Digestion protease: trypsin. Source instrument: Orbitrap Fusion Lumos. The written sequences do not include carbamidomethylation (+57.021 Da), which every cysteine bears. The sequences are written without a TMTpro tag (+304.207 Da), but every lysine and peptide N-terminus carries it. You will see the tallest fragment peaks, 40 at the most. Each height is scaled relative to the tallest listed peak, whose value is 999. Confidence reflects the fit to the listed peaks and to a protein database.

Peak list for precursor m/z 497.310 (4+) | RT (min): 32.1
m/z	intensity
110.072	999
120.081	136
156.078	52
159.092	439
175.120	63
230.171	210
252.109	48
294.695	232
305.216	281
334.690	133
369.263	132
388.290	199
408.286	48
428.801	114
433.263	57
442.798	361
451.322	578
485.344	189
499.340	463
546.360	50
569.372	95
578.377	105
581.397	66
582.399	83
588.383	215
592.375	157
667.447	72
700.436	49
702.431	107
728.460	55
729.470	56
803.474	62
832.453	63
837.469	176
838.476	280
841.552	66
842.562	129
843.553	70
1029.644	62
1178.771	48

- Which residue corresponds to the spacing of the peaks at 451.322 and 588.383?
  Here the gap is 137.061, a match for histidine (H) with its residue mass of 137.059.

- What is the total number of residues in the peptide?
  A total of 8 residues.

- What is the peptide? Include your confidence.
  KFIWTNHK - 99%

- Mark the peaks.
  y1: 451.322
y2: 588.383
y2^2+: 294.695
y3: 702.431
y4: 803.474
b1^2+: 369.263
b2^2+: 442.798
b3^2+: 499.340
b4^2+: 592.375
NH internal: 252.109
imm. H: 110.072
imm. F: 120.081
imm. W: 159.092
intact tag: 305.216